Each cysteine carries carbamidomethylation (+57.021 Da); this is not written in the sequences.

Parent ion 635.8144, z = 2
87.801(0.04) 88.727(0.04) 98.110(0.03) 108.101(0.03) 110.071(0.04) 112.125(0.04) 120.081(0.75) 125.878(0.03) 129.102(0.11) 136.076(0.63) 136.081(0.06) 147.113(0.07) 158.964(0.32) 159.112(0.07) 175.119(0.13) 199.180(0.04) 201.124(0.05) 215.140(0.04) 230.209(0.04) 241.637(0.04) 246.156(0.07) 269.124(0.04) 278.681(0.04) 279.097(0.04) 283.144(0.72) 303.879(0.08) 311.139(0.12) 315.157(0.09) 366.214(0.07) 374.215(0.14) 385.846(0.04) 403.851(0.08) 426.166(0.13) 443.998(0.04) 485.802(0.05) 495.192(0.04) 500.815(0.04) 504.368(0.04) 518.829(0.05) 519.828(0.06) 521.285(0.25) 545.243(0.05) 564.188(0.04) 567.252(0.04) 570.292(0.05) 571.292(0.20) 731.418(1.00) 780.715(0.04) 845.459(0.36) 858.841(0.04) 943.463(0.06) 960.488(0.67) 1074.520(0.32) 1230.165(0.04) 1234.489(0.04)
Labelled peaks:
120.081  imm(F)
136.076  imm(Y)
175.119  y1
246.156  y2
279.097  YD internal
283.144  a2
311.139  b2
366.214  y6(2+)
374.215  y3
426.166  b3
521.285  y4
731.418  y6
845.459  y7
943.463  y8-17
960.488  y8
Interpretation: FYDNPLFQAR
Posterior probability: 99%
Modified residues: none | Bond coverage: 7 of 9 | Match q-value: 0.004 | Organism: Candidatus Nitrosocaldus

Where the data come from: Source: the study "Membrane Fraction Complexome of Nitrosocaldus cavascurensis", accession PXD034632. Species: Candidatus Nitrosocaldus cavascurensis. The study investigates the subunit composition of the archaeal ammonia monooxygenase (AMO) complex using blue-native PAGE complexome profiling of membrane protein complexes. This dataset covers the thermophilic ammonia-oxidizing archaeon Nitrosocaldus cavascurensis, grown as a bioreactor batch culture; selected gel bands from one membrane preparation were analysed by mass spectrometry. Experimental condition: material: cell membrane fraction; medium: freshwater medium with 1 mM ammonium chloride and 1 mM pyruvate; setting: bioreactor batch culture at 68 °C, pH 7.0; extract: n-dodecyl-beta-D-maltoside solubilized membrane proteins, blue-native PAGE gel bands. The protease used was trypsin. The mass spectrometer was Q Exactive HF. These are deconvoluted peaks, so an ion of higher charge, the precursor included, can appear at its 1+ m/z.